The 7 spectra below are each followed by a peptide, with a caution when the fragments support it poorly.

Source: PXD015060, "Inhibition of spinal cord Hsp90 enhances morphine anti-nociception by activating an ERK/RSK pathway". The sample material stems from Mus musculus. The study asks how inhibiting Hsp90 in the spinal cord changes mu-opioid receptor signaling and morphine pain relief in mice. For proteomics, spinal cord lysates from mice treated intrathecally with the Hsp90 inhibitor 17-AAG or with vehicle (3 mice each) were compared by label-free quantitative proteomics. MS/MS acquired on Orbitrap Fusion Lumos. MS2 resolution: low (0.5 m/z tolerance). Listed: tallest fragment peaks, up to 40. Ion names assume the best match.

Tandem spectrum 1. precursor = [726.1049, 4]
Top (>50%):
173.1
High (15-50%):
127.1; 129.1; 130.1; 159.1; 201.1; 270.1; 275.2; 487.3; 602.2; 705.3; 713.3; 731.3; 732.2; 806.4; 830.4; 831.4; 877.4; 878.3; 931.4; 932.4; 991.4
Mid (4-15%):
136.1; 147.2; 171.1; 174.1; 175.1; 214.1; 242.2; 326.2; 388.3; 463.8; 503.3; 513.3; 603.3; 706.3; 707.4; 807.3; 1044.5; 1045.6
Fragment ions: no ion series assigned
Likeliest peptide: unknown

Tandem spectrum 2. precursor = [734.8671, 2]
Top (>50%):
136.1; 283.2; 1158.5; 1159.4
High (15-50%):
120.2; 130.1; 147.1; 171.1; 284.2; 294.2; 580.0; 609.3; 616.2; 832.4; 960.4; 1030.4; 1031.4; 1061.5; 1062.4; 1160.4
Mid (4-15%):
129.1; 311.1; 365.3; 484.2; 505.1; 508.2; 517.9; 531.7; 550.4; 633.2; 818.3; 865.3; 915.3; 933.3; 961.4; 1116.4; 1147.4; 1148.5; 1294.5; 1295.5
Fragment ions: no ion series assigned
Likeliest peptide: none found

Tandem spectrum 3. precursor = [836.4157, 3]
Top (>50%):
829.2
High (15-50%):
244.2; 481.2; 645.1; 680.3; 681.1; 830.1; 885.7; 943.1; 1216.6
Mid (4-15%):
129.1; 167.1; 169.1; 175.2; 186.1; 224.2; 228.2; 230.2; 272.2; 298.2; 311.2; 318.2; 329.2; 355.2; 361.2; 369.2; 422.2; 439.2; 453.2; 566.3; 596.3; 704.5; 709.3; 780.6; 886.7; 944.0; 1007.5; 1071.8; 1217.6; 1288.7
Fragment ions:
- 175.2: y1
- 186.1: y3(2+)
- 272.2: y2
- 361.2: y6(2+)
- 596.3: y11(2+)
- 645.1: y12(2+)
- 680.3: y13(2+)
- 704.5: y6-NH3
- 829.2: y16(2+)
- 885.7: y17(2+)
- 943.1: y18(2+)
- 1007.5: y19(2+)
- 1071.8: y20(2+)
- 1288.7: y12
Likeliest peptide: TS[Phospho]PEQDLPAEAPAATVQPPRVPR
Assignment confidence: 85%
Could also be: T[Phospho]SPEQDLPAEAPAATVQPPRVPR (confidence 15%)

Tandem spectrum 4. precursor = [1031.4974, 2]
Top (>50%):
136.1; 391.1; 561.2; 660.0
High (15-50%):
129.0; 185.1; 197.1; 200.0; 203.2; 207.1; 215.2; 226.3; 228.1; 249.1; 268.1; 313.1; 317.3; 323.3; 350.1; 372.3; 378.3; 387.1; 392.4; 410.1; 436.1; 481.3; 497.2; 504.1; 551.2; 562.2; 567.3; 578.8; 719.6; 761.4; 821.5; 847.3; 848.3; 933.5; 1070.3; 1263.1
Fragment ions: no ion series assigned
Likeliest peptide: unidentified

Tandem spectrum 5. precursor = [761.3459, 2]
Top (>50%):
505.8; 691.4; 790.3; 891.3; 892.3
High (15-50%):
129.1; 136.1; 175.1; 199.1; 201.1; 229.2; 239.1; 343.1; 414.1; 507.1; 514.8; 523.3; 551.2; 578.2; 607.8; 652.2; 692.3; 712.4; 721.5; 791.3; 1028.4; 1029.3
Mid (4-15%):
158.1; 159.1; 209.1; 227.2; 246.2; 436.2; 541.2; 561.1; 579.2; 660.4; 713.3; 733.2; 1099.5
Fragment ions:
- 158.1: y1-NH3
- 175.1: y1
- 201.1: a2
- 229.2: b2
- 246.2: y2
- 343.1: b3
- 414.1: b4
- 436.2: y4
- 505.8: y10-H3PO4(2+)
- 507.1: y5
- 523.3: a5
- 551.2: b5
- 561.1: y6-NH3
- 578.2: y6
- 579.2: y6 iso1
- 691.4: y7
- 692.3: y7 iso1
- 712.4: precursor-H3PO4(2+)
- 733.2: b7-H3PO4
- 790.3: y8
- 791.3: y8 iso1
Likeliest peptide: DLNAHT[Phospho]VLAASCAR
Assignment confidence: 99%
Could also be: none found

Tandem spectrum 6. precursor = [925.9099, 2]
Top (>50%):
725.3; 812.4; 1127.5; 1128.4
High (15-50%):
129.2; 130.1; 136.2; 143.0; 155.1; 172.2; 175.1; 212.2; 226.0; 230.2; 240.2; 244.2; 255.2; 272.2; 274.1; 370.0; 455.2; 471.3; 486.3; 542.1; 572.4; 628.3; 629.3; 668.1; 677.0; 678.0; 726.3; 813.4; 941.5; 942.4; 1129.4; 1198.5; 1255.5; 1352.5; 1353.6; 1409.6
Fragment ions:
- 143.0: a2
- 175.1: y1
- 255.2: y2-NH3
- 272.2: y2
- 274.1: b3
- 471.3: y9(2+)
- 486.3: y4
- 628.3: y6
- 677.0: y14(2+)
- 725.3: y7
- 726.3: y7 iso1
- 812.4: y8
- 813.4: y8 iso1
- 941.5: y9
- 942.4: y9 iso1
- 1127.5: y11
- 1128.4: y11 iso1
- 1198.5: y12
- 1255.5: y13
- 1352.5: y14
- 1353.6: y14 iso1
- 1409.6: y15
Likeliest peptide: GLCS[Phospho]GPGAGEESPAATLPR as its M+1 isotope
Assignment confidence: 99%
Could also be: none found

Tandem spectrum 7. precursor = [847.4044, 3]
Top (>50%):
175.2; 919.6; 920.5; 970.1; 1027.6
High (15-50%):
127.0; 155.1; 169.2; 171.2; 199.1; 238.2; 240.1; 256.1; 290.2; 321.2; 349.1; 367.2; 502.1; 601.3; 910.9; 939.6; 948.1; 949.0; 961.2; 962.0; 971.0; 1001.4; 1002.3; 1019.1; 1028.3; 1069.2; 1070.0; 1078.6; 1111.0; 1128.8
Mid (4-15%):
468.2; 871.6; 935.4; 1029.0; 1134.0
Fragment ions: no ion series assigned
Likeliest peptide: no reliable match